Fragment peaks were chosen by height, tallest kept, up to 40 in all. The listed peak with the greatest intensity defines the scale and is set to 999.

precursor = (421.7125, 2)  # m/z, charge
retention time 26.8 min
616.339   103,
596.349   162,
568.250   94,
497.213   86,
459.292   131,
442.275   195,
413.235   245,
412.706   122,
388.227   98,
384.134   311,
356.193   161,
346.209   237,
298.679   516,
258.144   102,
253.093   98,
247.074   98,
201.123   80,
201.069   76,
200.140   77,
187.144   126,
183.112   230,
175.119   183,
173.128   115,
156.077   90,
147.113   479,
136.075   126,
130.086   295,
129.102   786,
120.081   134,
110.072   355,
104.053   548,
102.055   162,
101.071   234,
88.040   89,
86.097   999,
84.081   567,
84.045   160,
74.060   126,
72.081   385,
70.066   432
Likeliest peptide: MDHIAQK
ID confidence: high
Elemental formula: C35H59N11O11S; Monoisotopic mass: 841.4116 Da; Precursor mass error: -1.4 ppm; Intensity explained: 69%; Cleavages seen: 6 of 6; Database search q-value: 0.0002; Protein match: Solute carrier family 22 member 1 (SLC22A1, A7MBE0); Protein's organism: Bos taurus; Precursor neutral mass: 841.410 Da; Stretches of unproven order: none
Annotation: 86.097 -> imm(L/I); 129.102 -> y1-H2O; 84.081 -> imm(K-NH3); 104.053 -> imm(M); 298.679 -> y5 2+; 147.113 -> y1; 110.072 -> imm(H); 384.134 -> b3; 130.086 -> y1-NH3; 346.209 -> y3; 101.071 -> imm(Q); 596.349 -> y5; 356.193 -> y6 2+; 84.045 -> imm(Q-NH3); 459.292 -> y4; 412.706 -> prec-H2O 2+; 258.144 -> y2-NH3; 247.074 -> b2; 253.093 -> int DH; 568.250 -> b5; 88.040 -> imm(D); 497.213 -> b4

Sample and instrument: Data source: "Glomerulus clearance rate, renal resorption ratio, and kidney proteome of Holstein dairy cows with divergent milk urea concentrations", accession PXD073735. The sample is from Bos taurus. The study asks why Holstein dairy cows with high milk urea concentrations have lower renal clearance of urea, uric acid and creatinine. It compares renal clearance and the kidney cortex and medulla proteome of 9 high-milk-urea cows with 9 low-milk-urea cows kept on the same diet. The proteins were cleaved with trypsin. The spectra were recorded on Q Exactive HF.